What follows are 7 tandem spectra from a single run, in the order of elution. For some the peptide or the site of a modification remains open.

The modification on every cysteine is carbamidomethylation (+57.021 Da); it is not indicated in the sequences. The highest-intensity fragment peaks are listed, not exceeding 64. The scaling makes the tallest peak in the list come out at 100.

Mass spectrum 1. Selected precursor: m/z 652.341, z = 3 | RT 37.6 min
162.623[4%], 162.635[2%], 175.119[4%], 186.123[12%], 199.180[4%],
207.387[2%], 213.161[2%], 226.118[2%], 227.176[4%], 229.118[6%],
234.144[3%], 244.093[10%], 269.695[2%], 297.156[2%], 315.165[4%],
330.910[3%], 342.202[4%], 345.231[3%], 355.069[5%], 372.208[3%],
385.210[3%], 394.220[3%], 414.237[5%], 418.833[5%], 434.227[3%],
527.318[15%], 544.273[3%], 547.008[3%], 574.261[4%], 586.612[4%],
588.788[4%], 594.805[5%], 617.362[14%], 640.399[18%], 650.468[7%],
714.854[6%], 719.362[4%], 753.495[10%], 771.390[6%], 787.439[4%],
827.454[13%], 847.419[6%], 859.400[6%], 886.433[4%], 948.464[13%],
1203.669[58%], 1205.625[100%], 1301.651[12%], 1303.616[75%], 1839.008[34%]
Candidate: GKEVIIITTDTS(ph)PSGTKK
Confidence: 80%
Could also be: GKEVIIITTDT(ph)SPSGTKK (10%)
Annotated peaks for the first candidate: 186.123 = b2; 297.156 = b3-H2O; 315.165 = b3; 394.220 = y8-H3PO4(2+); 414.237 = b4; 527.318 = b5; 617.362 = y6; 640.399 = b6; 714.854 = y13(2+); 753.495 = b7; 771.390 = y14(2+); 787.439 = y8-H3PO4

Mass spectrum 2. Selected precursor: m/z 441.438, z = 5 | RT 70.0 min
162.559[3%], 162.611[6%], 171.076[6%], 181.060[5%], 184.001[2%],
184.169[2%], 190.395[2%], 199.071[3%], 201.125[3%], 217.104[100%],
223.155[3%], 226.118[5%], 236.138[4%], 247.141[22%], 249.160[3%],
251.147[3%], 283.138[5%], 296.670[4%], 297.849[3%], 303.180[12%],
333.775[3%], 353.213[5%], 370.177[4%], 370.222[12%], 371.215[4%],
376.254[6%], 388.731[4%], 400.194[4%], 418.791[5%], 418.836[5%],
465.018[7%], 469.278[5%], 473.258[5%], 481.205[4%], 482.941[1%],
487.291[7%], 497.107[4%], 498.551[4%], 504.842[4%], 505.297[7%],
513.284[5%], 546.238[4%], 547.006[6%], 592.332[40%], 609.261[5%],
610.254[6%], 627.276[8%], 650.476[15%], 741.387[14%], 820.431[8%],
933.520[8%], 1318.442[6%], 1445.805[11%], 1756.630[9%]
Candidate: ESGNKEIYVHILDLSETKK
Confidence: 90%
Cleavages seen: 7 of 18
Stretches of unproven order: E1-I7, Y8-I11, T17-K19
Annotated peaks: 199.071 = b2-H2O; 296.670 = y5(2+); 353.213 = y6(2+); 376.254 = y3; 487.291 = y4-H2O; 505.297 = y4; 513.284 = internal IYVH; 592.332 = y5; 627.276 = b6-H2O; 820.431 = y7; 933.520 = y8; 1445.805 = y12

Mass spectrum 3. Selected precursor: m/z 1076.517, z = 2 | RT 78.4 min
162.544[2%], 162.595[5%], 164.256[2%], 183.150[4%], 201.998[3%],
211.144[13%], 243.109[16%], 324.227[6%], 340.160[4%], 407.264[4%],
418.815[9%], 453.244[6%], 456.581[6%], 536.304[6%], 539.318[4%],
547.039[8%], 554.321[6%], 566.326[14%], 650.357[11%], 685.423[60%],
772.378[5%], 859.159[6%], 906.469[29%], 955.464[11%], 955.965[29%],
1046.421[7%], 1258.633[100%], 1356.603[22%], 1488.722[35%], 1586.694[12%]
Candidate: NQPLITEPS(ph)YEDPALEKK
Confidence: 90%
Cleavages seen: 6 of 17
Stretches of unproven order: N1-Q2, T6-E7, P8-D12, P13-K18
Annotated peaks: 183.150 = internal PL-CO; 211.144 = internal PL; 243.109 = b2; 324.227 = internal PLI; 340.160 = b3; 453.244 = b4; 539.318 = internal PALEK; 554.321 = internal PLITE; 566.326 = b5; 685.423 = y6; 906.469 = y16-H3PO4(2+); 955.464 = y16(2+); 1258.633 = y11-H3PO4; 1356.603 = y11; 1488.722 = y13-H3PO4; 1586.694 = y13

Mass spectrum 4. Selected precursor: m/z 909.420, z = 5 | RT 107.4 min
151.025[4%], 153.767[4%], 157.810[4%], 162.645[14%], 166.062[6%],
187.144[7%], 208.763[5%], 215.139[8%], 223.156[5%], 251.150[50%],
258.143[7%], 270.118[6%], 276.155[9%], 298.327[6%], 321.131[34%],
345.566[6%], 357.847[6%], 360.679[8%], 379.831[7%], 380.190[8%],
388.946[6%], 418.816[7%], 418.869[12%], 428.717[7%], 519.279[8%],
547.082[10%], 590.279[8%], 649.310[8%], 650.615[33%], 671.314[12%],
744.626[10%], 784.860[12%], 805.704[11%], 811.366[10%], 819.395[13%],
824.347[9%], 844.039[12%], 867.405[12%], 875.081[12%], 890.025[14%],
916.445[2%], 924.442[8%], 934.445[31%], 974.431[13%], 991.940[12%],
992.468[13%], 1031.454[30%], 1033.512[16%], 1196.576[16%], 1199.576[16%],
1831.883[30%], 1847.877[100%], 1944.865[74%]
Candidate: LHEGYASASMLEEQAHDKFPLSTAPIS(ph)PQMYVGTQEKDEK
Confidence: 50%
Could also be: anything else (50%)
Annotated peaks: 223.156 = a2; 251.150 = b2; 258.143 = y2-H2O; 276.155 = y2; 380.190 = b3; 519.279 = y4; 590.279 = y10-NH3(2+); 671.314 = b6; 811.366 = b8-H2O; 934.445 = y8; 991.940 = y17-H2O(2+); 1033.512 = y9; 1196.576 = y10; 1831.883 = y16-H3PO4

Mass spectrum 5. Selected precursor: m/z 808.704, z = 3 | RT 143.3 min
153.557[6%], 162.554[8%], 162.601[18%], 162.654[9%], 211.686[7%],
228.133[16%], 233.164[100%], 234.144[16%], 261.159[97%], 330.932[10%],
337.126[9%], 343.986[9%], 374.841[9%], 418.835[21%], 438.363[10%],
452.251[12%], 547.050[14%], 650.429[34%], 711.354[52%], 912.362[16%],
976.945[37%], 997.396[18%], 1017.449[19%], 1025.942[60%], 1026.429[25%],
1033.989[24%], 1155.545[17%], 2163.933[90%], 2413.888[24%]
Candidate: LFIGGLSYDTTEHS(ph)LEEAFSK
Confidence: 60%
Could also be: LFIGGLS(ph)YDTTEHSLEEAFSK (10%); LFIGGLSYDTT(ph)EHSLEEAFSK (10%); LFIGGLSYDT(ph)TEHSLEEAFSK (5%); anything else (15%)
Annotated peaks for the first candidate: 228.133 = internal IGG; 233.164 = a2; 234.144 = y2; 261.159 = b2; 452.251 = y4; 912.362 = y15(2+); 976.945 = y18-H3PO4(2+); 1025.942 = y18(2+); 2163.933 = y19

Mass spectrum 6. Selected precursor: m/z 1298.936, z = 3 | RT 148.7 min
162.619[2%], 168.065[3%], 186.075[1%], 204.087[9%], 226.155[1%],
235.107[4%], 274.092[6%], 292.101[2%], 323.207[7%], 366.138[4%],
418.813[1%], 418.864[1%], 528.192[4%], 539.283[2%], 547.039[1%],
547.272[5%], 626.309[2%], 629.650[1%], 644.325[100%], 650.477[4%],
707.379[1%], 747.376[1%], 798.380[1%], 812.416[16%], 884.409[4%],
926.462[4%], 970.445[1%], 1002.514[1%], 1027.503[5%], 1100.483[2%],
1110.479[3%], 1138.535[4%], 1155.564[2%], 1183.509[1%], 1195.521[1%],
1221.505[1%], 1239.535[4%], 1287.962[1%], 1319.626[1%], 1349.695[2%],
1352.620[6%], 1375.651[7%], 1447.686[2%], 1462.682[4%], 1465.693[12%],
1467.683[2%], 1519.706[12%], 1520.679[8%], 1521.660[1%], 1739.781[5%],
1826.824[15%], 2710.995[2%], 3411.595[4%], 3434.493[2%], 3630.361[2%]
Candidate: AYLGPGSTS(ph)PVELITNSTSISGYGSGYQTNPAPPKSES
Confidence: 85%
Could also be: anything else (15%)
Cleavages seen: 18 of 37
Stretches of unproven order: A1-Y2, L3-T8, S9-V11, T15-S19, G22-Y23, G26-Y27, P31-A32, P34-S38
Annotated peaks: 226.155 = internal PK; 235.107 = b2; 323.207 = internal PPK; 539.283 = internal PPKSE; 547.272 = y5; 626.309 = y6-H2O; 644.325 = y6; 747.376 = b8; 812.416 = y8; 926.462 = y9; 970.445 = y19(2+); 1027.503 = y10; 1110.479 = b11; 1138.535 = y11-NH3; 1155.564 = y11; 1221.505 = b12-H2O; 1239.535 = b12; 1319.626 = y26-H2O(2+); 1352.620 = b13; 1375.651 = y13; 1447.686 = b14-H2O; 1462.682 = y14; 1465.693 = b14; 1519.706 = y15; 1739.781 = y17; 1826.824 = y18

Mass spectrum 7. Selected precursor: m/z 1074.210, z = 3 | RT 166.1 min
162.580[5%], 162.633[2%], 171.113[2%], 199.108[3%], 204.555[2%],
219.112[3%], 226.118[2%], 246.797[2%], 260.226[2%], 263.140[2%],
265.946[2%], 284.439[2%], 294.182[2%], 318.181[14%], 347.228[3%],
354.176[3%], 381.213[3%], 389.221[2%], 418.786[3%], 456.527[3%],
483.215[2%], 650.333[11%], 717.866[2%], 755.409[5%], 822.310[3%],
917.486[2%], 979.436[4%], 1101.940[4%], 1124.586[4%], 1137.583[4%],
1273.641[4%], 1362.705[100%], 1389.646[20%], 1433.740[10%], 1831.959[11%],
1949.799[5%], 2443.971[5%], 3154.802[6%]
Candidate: AFVAPAPTPSSS(ph)PVPTLSAPQQEMLAAFSLK
Confidence: 60%
Could also be: AFVAPAPTPSS(ph)SPVPTLSAPQQEMLAAFSLK (15%); AFVAPAPTPS(ph)SSPVPTLSAPQQEMLAAFSLK (15%); anything else (10%)
Annotated peaks for the first candidate: 171.113 = internal VA; 199.108 = internal PT; 219.112 = b2; 226.118 = internal PQ; 294.182 = internal PVP; 318.181 = b3; 347.228 = y3; 354.176 = internal PQQ; 389.221 = b4; 755.409 = b8; 1137.583 = y10; 1362.705 = y12; 1389.646 = b14; 1433.740 = y13; 1831.959 = y17

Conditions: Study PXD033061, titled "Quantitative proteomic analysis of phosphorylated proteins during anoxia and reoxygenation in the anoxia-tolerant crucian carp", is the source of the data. Sample species: Carassius carassius. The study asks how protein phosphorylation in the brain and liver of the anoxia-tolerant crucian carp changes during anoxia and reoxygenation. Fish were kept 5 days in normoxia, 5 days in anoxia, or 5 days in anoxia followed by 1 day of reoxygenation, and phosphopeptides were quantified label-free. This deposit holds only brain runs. The sample: material: brain; extract: phosphopeptides (TiO2 enrichment). Protease used: trypsin. Instrument: Q Exactive.